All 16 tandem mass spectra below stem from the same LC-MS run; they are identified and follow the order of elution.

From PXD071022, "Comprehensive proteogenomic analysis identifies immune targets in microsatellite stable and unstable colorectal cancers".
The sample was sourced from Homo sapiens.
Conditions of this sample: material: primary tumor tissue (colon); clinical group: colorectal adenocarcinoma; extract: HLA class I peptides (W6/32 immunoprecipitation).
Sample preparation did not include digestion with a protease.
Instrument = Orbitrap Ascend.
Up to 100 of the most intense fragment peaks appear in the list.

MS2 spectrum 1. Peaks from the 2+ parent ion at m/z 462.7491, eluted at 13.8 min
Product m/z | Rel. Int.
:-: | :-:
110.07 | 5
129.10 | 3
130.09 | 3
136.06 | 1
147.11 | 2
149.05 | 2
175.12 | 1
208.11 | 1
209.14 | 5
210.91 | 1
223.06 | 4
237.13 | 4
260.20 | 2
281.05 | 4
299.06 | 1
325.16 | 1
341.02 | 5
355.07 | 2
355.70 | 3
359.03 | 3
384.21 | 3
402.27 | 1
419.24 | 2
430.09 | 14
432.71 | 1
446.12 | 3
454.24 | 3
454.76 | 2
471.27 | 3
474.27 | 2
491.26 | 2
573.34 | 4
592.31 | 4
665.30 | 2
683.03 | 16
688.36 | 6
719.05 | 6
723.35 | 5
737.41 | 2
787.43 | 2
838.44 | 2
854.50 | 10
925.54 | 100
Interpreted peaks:
147.11 → y1
260.20 → y2
402.27 → y4
688.36 → y7
787.43 → y8
237.13 → b2
665.30 → b7
129.10 → y1-18
130.09 → y1-17
209.14 → a2
454.24 → parent-17^2
110.07 → immonium H
Likeliest peptide: HVNGDAALK, fairly high, 90%
Modifications: none
Protein's organism: Homo sapiens

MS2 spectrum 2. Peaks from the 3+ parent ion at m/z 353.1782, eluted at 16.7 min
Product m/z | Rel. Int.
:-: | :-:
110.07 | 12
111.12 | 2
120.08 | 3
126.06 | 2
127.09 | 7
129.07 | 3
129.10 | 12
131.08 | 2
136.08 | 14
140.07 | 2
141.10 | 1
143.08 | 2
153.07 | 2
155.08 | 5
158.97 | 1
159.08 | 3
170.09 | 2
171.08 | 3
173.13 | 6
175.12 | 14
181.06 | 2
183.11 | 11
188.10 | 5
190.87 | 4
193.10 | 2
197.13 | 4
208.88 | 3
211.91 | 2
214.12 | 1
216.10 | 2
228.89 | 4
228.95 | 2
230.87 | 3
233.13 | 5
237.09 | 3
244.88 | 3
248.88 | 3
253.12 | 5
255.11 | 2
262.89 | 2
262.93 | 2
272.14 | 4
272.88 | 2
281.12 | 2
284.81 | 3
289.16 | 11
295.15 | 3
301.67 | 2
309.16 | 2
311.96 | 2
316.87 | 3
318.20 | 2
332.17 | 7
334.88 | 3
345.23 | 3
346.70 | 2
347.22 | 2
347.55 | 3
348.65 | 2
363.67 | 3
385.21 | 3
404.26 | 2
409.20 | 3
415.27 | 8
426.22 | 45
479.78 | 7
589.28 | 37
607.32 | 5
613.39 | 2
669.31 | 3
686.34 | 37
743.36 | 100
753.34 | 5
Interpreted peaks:
175.12 → y1
289.16 → y2
426.22 → y3
589.28 → y4
295.15 → y4^2
686.34 → y5
743.36 → y6
216.10 → b2
272.14 → y2-17
409.20 → y3-17
669.31 → y5-17
363.67 → y6-17^2
188.10 → a2
127.09 → GP-28 internal
155.08 → GP internal
110.07 → immonium H
136.08 → immonium Y
Likeliest peptide: NTVGPYHNR, high, 99%
Modifications: none
Protein's organism: Homo sapiens

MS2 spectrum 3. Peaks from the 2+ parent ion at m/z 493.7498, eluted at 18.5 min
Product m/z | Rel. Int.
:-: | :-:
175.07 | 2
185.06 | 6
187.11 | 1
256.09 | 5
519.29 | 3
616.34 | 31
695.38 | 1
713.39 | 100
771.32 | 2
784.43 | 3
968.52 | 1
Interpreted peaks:
519.29 → y5
616.34 → y6
713.39 → y7
784.43 → y8
695.38 → y7-18
185.06 → b2-18
256.09 → b3-18
175.07 → a2
187.11 → SV internal
Likeliest peptide: DSAPPSSVAR, fairly high, 90%
Modifications: none
Protein's organism: Homo sapiens

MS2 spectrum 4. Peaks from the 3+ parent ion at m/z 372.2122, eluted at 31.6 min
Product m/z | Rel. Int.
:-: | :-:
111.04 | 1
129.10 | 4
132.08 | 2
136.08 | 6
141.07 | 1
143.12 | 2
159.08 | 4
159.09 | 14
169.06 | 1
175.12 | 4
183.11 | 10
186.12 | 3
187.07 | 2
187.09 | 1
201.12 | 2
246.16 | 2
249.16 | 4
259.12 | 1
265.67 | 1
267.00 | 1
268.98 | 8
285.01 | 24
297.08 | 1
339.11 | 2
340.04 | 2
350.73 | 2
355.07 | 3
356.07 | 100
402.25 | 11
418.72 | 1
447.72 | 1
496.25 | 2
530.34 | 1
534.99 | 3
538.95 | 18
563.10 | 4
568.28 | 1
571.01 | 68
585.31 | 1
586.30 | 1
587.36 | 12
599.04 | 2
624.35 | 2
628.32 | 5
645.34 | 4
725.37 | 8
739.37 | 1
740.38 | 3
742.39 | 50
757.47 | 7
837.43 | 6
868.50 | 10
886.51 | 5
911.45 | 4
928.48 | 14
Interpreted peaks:
175.12 → y1
246.16 → y2
402.25 → y4
530.34 → y5
265.67 → y5^2
587.36 → y6
350.73 → y7^2
757.47 → y8
886.51 → y9
868.50 → y9-18
201.12 → a2
Likeliest peptide: EVEGLGKGVAR, fairly high, 90%
Modifications: none
Protein's organism: Homo sapiens

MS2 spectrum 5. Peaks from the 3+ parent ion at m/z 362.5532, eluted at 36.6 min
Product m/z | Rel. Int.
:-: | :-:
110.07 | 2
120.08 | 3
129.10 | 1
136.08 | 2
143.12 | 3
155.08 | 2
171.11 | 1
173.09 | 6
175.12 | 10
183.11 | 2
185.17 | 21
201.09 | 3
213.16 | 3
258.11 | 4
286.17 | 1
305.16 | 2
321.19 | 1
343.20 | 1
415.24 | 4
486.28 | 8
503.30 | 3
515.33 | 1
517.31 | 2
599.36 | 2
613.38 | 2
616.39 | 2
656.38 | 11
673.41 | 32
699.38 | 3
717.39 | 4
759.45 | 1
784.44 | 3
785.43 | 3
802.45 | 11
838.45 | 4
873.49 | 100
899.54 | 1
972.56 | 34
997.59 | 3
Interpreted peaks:
175.12 → y1
503.30 → y4
616.39 → y5
673.41 → y6
802.45 → y7
873.49 → y8
972.56 → y9
213.16 → b2
415.24 → y3-17
486.28 → y4-17
599.36 → y5-17
656.38 → y6-17
784.44 → y7-18
785.43 → y7-17
185.17 → a2
143.12 → VA-28 internal
155.08 → AT-18 internal
171.11 → VA internal
173.09 → AT internal
201.09 → AE internal
258.11 → AEG internal
343.20 → GLAT internal
Likeliest peptide: LVAEGLATRR, high, 99%
Modifications: none
Protein's organism: Homo sapiens

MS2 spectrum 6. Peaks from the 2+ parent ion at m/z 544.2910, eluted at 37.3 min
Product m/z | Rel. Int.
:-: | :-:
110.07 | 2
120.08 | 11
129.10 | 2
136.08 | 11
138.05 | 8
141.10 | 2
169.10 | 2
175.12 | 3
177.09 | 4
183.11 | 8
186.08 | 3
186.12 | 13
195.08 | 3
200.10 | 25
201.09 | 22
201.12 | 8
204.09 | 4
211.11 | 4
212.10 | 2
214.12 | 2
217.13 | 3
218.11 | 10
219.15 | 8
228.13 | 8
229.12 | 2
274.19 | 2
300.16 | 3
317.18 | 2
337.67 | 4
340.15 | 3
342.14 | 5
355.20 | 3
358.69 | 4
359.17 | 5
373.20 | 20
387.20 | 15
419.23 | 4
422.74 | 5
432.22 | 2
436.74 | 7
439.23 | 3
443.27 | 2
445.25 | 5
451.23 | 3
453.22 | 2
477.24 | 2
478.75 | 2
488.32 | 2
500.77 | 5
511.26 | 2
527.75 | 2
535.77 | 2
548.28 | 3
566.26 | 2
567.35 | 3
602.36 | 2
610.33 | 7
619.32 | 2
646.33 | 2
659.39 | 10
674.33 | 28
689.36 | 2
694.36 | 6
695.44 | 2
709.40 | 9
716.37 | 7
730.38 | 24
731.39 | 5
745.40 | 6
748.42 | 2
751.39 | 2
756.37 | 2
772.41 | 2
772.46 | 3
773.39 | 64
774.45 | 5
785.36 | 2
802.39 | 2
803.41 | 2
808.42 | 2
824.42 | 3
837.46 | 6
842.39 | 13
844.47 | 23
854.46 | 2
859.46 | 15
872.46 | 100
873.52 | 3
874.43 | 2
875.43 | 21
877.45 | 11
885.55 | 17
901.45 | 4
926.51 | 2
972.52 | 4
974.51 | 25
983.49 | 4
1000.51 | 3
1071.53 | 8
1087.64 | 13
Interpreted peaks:
175.12 → y1
274.19 → y2
488.32 → y4
602.36 → y5
659.39 → y6
859.46 → y8
229.12 → b2
211.11 → b2-18
340.15 → b3-18
201.12 → a2
Likeliest peptide: EVEAGNTLVR, fairly high, 90%
Modifications: none
Protein's organism: Homo sapiens

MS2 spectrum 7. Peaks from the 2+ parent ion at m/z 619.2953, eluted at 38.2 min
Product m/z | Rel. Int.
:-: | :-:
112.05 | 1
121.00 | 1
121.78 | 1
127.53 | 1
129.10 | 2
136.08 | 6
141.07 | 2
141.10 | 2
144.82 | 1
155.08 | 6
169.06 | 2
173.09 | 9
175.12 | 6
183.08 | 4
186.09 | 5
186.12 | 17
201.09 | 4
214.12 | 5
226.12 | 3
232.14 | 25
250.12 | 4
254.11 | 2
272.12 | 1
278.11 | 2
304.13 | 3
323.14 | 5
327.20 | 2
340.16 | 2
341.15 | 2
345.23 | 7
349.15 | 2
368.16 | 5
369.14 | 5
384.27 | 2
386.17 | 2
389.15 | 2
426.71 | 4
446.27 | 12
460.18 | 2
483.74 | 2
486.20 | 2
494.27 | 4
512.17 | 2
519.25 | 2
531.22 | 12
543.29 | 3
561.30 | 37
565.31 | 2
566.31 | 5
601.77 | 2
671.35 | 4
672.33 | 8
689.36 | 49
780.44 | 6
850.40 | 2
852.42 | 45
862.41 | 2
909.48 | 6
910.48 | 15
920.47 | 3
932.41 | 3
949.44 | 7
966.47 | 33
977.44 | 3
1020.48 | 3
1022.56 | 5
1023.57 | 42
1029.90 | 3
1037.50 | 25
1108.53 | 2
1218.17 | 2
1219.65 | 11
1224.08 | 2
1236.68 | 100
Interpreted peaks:
175.12 → y1
232.14 → y2
345.23 → y3
446.27 → y4
561.30 → y5
689.36 → y6
852.42 → y7
426.71 → y7^2
966.47 → y8
483.74 → y8^2
1037.50 → y9
519.25 → y9^2
1108.53 → y10
201.09 → b2
272.12 → b3
386.17 → b4
543.29 → y5-18
671.35 → y6-18
672.33 → y6-17
949.44 → y8-17
1020.48 → y9-17
183.08 → b2-18
254.11 → b3-18
368.16 → b4-18
369.14 → b4-17
531.22 → b5-18
173.09 → a2
186.09 → AN internal
250.12 → NY-28 internal
278.11 → NY internal
349.15 → ANY internal
136.08 → immonium Y
Likeliest peptide: EAANYQDTIGR, high, 99%
Modifications: none
Protein's organism: Homo sapiens
Apparently also in the isolation window: NVIESKAYVGR, charge 2, m/z 618.34; its peaks: b2 214.12, b3 327.20, y4 494.27, y5 565.31, y7 780.44, y8 909.48, y9 1022.56

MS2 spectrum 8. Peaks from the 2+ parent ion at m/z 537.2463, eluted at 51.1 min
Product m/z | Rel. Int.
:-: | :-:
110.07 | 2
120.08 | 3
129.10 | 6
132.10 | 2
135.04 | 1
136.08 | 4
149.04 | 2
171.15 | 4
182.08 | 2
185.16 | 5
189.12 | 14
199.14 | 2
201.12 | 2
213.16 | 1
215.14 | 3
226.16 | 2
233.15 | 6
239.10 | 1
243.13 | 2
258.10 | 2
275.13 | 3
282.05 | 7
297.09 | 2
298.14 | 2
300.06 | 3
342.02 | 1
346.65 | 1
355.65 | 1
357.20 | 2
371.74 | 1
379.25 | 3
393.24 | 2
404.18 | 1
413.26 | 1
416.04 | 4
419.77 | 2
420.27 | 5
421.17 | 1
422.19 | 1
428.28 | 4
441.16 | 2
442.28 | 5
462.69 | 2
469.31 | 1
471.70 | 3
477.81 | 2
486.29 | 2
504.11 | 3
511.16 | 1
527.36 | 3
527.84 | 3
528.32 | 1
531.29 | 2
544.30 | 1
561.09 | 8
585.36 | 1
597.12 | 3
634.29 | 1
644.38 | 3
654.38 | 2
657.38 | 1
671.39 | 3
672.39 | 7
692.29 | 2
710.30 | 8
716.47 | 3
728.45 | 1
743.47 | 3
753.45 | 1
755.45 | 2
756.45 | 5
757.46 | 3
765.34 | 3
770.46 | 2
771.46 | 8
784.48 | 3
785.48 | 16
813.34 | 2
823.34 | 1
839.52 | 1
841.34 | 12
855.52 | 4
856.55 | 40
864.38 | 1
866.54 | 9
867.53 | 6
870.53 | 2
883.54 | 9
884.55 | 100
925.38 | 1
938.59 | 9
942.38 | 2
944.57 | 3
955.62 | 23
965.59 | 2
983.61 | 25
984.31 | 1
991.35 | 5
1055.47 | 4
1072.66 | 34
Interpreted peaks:
132.10 → y1
233.15 → y2
275.13 → b2
422.19 → b3
710.30 → b7
355.65 → b7^2
841.34 → b8
421.17 → b8^2
942.38 → b9
471.70 → b9^2
215.14 → y2-18
634.29 → y7-18
404.18 → b3-18
692.29 → b7-18
346.65 → b7-18^2
462.69 → b9-18^2
813.34 → a8
110.07 → immonium H
120.08 → immonium F
Likeliest peptide: HHFGSSGMTL, fairly high, 90%
Modifications: none
Protein's organism: Homo sapiens
Apparently also in the isolation window: KPMKSVLVVA, charge 2, m/z 536.33; its peaks: y2 189.12, b2 226.16, b3 357.20, b6 671.39, b7 784.48, b8 883.54

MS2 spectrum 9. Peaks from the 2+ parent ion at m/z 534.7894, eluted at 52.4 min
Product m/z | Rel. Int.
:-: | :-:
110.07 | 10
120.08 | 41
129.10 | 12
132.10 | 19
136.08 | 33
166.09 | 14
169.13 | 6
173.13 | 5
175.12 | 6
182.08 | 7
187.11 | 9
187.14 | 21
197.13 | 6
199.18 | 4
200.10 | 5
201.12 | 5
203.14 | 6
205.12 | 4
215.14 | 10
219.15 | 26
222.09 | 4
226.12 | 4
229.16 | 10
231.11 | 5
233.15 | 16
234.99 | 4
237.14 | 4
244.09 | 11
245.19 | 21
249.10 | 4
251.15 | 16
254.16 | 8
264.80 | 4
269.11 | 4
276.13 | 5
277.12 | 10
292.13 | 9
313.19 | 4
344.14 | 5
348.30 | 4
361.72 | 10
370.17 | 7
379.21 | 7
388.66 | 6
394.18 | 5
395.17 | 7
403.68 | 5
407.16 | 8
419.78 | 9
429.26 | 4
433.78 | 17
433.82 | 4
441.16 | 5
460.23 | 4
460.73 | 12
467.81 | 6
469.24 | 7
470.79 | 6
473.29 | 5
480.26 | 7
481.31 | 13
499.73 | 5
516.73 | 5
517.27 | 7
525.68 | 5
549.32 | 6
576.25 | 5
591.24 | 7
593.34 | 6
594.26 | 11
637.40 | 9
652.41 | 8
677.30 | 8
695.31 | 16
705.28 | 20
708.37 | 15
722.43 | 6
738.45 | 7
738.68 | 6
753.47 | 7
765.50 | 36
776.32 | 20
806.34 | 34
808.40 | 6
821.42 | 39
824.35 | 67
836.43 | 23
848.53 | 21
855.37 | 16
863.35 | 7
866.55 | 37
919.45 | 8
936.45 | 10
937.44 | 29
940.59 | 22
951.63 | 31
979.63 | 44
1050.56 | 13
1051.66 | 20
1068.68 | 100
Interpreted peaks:
132.10 → y1
233.15 → y2
251.15 → b2
379.21 → b3
480.26 → b4
593.34 → b5
708.37 → b6
836.43 → b7
469.24 → b8^2
215.14 → y2-18
460.23 → b8-18^2
460.73 → b8-17^2
110.07 → immonium H
Likeliest peptide: LHQTLDQTL, fairly high, 90%
Modifications: none
Protein's organism: Homo sapiens
Apparently also in the isolation window: EHQQATELL, charge 2, m/z 534.77; its peaks: y2 245.19, b3 395.17, b5 594.26, b6 695.31, b7 824.35, b8 937.44

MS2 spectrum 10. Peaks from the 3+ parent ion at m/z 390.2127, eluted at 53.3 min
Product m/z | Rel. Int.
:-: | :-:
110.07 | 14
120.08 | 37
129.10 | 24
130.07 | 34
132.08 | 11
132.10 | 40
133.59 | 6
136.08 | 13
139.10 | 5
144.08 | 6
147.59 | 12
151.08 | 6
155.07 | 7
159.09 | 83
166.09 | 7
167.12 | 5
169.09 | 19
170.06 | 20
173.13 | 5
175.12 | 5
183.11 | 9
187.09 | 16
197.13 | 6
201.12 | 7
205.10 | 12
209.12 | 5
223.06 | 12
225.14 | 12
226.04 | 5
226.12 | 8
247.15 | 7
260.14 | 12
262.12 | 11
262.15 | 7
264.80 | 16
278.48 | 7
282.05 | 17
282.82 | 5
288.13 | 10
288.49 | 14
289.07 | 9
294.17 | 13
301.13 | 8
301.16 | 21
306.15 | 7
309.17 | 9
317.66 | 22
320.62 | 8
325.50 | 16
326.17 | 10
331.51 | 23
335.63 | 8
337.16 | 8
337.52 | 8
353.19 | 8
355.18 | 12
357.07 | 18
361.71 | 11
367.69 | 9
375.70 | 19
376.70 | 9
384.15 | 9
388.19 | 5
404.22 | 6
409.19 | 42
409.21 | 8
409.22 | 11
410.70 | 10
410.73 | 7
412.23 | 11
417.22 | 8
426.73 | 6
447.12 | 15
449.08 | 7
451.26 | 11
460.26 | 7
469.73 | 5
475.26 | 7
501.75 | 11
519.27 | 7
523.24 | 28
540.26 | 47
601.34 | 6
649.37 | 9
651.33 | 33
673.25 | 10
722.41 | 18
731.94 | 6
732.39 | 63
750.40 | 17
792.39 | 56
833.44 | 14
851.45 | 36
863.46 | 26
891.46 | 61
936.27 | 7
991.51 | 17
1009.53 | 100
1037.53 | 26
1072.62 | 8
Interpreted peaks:
132.10 → y1
294.17 → b2
147.59 → b2^2
409.19 → b3
205.10 → b3^2
523.24 → b4
262.12 → b4^2
651.33 → b5
326.17 → b5^2
750.40 → b6
375.70 → b6^2
851.45 → b7
1037.53 → b8
519.27 → b8^2
317.66 → b5-17^2
732.39 → b6-18
833.44 → b7-18
417.22 → b7-18^2
722.41 → a6
1009.53 → a8
110.07 → immonium H
159.09 → immonium W
Likeliest peptide: RHDNKVTWL, high, 99%
Modifications: none
Protein's organism: Homo sapiens

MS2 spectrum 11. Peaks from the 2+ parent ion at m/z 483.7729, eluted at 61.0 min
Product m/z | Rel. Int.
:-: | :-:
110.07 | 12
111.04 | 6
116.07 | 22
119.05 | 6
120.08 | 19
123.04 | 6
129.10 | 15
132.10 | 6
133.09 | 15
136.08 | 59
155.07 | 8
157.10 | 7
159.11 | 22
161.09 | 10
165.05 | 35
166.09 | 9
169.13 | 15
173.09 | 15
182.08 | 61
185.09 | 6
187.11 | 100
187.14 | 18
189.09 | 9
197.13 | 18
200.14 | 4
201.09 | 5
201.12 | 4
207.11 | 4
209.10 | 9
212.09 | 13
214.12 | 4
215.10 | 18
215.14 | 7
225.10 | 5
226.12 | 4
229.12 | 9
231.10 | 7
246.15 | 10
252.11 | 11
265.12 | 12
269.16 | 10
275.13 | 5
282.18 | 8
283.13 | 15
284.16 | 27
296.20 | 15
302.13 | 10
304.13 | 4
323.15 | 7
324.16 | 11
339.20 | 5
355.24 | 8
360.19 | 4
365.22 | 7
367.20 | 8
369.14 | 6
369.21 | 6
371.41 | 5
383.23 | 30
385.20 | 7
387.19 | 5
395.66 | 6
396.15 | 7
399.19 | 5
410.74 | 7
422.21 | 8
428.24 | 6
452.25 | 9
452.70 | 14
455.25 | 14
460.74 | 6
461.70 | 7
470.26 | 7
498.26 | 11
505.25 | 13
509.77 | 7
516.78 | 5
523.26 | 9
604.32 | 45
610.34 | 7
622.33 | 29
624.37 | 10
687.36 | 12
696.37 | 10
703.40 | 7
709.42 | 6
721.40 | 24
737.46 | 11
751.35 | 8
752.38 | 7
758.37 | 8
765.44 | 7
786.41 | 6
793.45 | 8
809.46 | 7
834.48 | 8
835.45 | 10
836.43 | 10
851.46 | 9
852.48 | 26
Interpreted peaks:
132.10 → y1
246.15 → y2
252.11 → b2
323.15 → b3
422.21 → b4
523.26 → b5
622.33 → b6
721.40 → b7
835.45 → b8
229.12 → y2-17
834.48 → y8-18
505.25 → b5-18
604.32 → b6-18
703.40 → b7-18
110.07 → immonium H
Likeliest peptide: NHAVTVVNI, high, 99%
Modifications: none
Protein's organism: Homo sapiens

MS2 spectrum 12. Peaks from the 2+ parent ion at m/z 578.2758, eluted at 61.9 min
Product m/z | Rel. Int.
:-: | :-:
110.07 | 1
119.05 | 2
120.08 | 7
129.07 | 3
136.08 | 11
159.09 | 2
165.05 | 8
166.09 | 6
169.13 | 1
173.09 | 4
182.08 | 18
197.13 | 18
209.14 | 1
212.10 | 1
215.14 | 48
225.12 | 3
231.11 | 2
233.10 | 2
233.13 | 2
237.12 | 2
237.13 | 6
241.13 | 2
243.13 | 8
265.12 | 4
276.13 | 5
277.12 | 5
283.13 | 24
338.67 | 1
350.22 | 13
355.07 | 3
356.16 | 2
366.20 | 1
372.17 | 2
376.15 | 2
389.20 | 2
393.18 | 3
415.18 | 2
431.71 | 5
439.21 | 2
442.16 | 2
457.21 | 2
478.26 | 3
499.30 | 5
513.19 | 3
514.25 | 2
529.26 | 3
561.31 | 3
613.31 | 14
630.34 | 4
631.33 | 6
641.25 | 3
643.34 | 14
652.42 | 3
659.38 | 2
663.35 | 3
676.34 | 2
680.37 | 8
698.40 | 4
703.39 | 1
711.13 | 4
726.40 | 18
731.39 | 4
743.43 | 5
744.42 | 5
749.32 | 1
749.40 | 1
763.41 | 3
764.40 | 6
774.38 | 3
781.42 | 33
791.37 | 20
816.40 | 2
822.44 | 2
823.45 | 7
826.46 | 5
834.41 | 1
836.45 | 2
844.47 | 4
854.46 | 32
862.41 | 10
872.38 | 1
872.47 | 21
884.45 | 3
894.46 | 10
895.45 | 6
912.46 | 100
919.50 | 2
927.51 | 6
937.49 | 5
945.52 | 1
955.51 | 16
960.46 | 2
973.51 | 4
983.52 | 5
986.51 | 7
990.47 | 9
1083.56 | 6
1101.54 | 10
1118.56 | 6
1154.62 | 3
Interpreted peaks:
166.09 → y1
237.13 → b2
350.22 → b3
561.31 → b5
676.34 → b6
338.67 → b6^2
791.37 → b7
862.41 → b8
431.71 → b8^2
990.47 → b9
276.13 → y2-18
277.12 → y2-17
209.14 → a2
834.41 → a8
110.07 → immonium H
120.08 → immonium F
Likeliest peptide: VHIPNDDAQF, fairly high, 90%
Modifications: none
Protein's organism: Homo sapiens
Apparently also in the isolation window: EIMTRIQTY, charge 2, m/z 577.80; its peaks: y1 182.08, b2 243.13, y2 283.13, b5 631.33, y5 680.37, y6 781.42, b7 872.47, y7 912.46, b8 973.51

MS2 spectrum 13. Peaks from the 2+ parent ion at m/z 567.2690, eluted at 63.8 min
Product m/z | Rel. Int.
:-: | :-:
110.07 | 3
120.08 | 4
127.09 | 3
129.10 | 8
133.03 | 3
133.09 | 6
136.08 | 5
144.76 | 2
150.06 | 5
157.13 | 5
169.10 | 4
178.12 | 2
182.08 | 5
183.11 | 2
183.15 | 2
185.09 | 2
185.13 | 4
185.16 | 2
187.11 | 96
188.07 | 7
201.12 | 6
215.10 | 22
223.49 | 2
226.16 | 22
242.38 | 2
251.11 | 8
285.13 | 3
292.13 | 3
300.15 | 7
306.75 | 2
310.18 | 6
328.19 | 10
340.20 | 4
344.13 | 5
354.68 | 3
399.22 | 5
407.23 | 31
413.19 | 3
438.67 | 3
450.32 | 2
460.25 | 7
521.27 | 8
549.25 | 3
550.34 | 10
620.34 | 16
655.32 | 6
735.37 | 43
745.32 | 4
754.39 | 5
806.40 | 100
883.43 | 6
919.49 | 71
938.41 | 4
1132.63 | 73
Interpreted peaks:
150.06 → y1
251.11 → y2
285.13 → b2
413.19 → b3
655.32 → b5
754.39 → b6
883.43 → b7
110.07 → immonium H
120.08 → immonium F
Likeliest peptide: FHQELVETM, fairly high, 90%
Modifications: none
Protein's organism: Homo sapiens

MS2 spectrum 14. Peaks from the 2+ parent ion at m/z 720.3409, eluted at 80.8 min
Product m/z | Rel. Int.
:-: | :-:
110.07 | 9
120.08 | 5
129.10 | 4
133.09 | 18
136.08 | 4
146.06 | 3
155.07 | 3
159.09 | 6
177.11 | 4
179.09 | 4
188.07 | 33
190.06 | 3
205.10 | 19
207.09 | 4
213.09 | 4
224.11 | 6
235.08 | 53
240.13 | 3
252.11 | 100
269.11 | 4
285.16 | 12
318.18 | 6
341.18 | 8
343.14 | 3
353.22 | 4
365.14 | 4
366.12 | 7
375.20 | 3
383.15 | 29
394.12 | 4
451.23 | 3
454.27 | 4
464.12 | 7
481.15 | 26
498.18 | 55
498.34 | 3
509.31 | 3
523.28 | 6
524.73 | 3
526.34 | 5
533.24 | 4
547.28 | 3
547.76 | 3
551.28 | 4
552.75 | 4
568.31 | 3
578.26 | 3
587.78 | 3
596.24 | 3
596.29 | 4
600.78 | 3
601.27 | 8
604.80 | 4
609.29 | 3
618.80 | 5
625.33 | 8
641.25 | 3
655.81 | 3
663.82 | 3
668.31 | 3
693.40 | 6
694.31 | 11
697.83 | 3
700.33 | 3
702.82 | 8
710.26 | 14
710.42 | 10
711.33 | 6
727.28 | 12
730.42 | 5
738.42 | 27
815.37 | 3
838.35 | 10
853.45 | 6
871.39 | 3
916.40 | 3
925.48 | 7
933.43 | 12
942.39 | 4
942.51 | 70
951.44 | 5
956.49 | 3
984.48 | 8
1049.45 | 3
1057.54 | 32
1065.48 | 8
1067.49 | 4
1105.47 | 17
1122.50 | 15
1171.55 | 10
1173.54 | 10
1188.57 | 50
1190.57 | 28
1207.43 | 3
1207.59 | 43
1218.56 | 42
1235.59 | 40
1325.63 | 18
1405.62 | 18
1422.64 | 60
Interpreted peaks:
205.10 → y1
318.18 → y2
375.20 → y3
730.42 → y6
942.51 → y8
1057.54 → y9
1188.57 → y10
1325.63 → y11
252.11 → b2
383.15 → b3
498.18 → b4
710.26 → b6
838.35 → b7
951.44 → b8
1065.48 → b9
533.24 → b9^2
1122.50 → b10
1235.59 → b11
925.48 → y8-17
1171.55 → y10-17
235.08 → b2-17
365.14 → b3-18
366.12 → b3-17
481.15 → b4-17
933.43 → b8-18
524.73 → b9-17^2
1105.47 → b10-17
552.75 → b10-18^2
1218.56 → b11-17
609.29 → b11-18^2
224.11 → a2
1207.59 → a11
711.33 → parent-18^2
213.09 → DP internal
269.11 → HM internal
285.16 → LNG internal
341.18 → PDK internal
454.27 → PDKL internal
568.31 → PDKLN internal
625.33 → PDKLNG internal
110.07 → immonium H
159.09 → immonium W
Likeliest peptide: NHMDPDKLNGLW, high, 99%
Modifications: none
Protein's organism: Homo sapiens

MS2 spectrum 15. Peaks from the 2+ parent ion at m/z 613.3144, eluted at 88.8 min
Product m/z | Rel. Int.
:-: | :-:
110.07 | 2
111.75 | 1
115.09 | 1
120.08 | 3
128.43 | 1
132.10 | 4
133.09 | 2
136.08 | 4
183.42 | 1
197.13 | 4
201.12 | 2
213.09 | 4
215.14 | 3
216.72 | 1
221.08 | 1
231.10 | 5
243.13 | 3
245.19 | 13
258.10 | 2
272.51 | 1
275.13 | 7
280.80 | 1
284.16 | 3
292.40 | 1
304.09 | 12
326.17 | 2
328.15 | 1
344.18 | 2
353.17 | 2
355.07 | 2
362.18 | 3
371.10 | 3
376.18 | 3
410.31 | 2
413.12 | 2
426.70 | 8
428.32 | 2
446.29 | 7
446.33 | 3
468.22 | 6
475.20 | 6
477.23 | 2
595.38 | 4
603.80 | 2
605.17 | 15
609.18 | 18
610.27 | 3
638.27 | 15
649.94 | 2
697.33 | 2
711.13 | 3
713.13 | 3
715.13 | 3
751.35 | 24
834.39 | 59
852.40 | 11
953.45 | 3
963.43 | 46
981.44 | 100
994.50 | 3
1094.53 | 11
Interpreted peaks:
132.10 → y1
245.19 → y2
275.13 → b2
475.20 → b4
638.27 → b5
751.35 → b6
376.18 → b6^2
852.40 → b7
426.70 → b7^2
981.44 → b8
1094.53 → b9
328.15 → b3-18
834.39 → b7-18
963.43 → b8-18
610.27 → a5
953.45 → a8
197.13 → LT-18 internal
213.09 → TE-18 internal
215.14 → LT internal
231.10 → TE internal
243.13 → EL internal
326.17 → LTE-18 internal
344.18 → LTE internal
110.07 → immonium H
136.08 → immonium Y
Likeliest peptide: HHAEYLTELL, high, 99%
Modifications: none
Protein's organism: Homo sapiens

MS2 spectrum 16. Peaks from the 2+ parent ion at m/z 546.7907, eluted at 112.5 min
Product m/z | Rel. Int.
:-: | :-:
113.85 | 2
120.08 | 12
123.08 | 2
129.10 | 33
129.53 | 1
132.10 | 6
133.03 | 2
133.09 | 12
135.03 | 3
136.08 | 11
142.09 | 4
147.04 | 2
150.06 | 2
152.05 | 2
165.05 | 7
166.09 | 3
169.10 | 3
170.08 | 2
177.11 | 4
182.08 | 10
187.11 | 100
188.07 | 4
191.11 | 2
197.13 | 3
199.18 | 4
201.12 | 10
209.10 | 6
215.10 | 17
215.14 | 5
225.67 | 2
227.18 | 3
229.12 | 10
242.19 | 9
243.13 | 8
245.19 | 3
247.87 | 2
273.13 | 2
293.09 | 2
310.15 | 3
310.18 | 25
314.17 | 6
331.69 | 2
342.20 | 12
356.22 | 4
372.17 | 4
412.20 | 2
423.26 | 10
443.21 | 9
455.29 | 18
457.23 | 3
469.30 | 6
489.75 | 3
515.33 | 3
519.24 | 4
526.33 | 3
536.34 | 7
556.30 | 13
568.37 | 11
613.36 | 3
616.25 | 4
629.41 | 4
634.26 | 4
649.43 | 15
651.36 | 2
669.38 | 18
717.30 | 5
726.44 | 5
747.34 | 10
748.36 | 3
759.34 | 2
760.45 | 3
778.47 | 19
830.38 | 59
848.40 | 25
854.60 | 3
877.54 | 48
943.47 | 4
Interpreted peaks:
132.10 → y1
245.19 → y2
209.10 → b2
372.17 → b3
519.24 → b4
634.26 → b5
747.34 → b6
848.40 → b7
227.18 → y2-18
616.25 → b5-18
830.38 → b7-18
943.47 → b8-18
120.08 → immonium F
136.08 → immonium Y
Likeliest peptide: AHYFDLTII, high, 99%
Modifications: none
Protein's organism: Homo sapiens
Apparently also in the isolation window: DVVELLIKY, charge 2, m/z 546.32; its peaks: y1 182.08, b2 215.10, y2 310.18, b3 314.17, y3 423.26, b4 443.21, y4 536.34, b5 556.30, y5 649.43, b6 669.38, y7 877.54